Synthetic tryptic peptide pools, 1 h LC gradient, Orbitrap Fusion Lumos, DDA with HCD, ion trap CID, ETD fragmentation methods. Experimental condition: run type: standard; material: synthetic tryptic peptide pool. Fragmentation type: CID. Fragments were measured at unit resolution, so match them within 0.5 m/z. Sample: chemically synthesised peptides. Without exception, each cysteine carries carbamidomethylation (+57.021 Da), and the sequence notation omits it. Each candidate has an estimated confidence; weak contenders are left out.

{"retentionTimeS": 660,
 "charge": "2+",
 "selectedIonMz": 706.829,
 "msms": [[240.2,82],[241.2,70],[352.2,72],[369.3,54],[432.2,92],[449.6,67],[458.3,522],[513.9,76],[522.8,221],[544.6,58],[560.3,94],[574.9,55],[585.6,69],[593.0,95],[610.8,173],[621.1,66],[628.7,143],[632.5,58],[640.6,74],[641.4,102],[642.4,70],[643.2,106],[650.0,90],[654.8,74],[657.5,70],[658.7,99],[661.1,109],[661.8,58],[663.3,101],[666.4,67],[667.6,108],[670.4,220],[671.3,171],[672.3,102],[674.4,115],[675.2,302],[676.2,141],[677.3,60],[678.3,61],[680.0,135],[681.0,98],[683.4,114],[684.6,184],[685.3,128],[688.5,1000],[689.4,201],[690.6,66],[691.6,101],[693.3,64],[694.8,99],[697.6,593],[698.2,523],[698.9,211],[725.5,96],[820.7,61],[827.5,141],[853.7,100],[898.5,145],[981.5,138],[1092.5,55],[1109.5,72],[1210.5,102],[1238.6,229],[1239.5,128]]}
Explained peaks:
- 240.2: b2
- 352.2: b3-NH3
- 369.3: b3
- 432.2: y3
- 458.3: y7^2
- 513.9: y8-H2O^2
- 522.8: y8^2
- 560.3: y4
- 670.4: y5-H2O
- 688.5: y5
- 689.4: y5 13C
- 697.6: precursor-H2O^2
- 725.5: b6
- 827.5: y6-NH3
- 898.5: y7-NH3
- 981.5: b8
- 1092.5: b9-NH3
- 1109.5: b9
- 1238.6: b10
- 1239.5: b10 13C
Proposed sequence: (pyro)-QQEEARQQQER (prob. 99%)
Modified residues: cyclisation to pyroglutamate on the N-terminus; Molecular formula: C55H89N21O23; Calculated mass: 1411.6440 Da; Matched intensity: 46%; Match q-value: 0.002